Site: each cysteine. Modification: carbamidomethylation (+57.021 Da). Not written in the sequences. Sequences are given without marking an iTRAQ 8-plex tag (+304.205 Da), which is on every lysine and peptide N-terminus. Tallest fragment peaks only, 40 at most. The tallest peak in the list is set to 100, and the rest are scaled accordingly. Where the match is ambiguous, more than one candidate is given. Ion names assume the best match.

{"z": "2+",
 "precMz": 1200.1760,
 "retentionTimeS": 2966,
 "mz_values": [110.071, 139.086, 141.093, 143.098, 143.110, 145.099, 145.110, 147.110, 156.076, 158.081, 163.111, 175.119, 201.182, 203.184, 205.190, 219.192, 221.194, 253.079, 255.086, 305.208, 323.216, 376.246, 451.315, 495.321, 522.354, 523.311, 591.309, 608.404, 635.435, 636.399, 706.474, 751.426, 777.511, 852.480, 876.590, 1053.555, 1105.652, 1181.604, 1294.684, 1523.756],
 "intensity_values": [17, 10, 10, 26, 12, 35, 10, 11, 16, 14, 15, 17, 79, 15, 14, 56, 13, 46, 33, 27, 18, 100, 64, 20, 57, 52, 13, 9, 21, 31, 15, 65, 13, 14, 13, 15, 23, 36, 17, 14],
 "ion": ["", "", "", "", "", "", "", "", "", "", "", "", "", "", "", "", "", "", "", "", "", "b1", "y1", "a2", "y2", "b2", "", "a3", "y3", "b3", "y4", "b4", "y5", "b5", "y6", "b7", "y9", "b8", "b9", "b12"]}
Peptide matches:
- AFLDTSNQIGGDVAAIAK (prob. 99%)
Modifications: only the fixed ones
Formula: C92[13C]14H175N27[15N]2O33
Monoisotopic mass: 2398.3317 Da
Cleavages seen: 14 of 17
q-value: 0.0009
From protein: Adenylyl cyclase-associated protein (C7M84_004819, A0A3R7PMB6)
Protein positions: 110-127
Protein's organism: Penaeus vannamei
Neutral mass: 2398.337 Da
Stretches of unproven order: S6-N7, G10-D12

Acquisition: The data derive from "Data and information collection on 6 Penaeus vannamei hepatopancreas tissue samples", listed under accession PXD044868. Organism: Penaeus vannamei. Recorded for this sample: material: hepatopancreas; treatment: white spot syndrome virus infection; time: 12 h post infection. Proteins were subjected to digestion with trypsin. The peptides were measured on Q Exactive HF.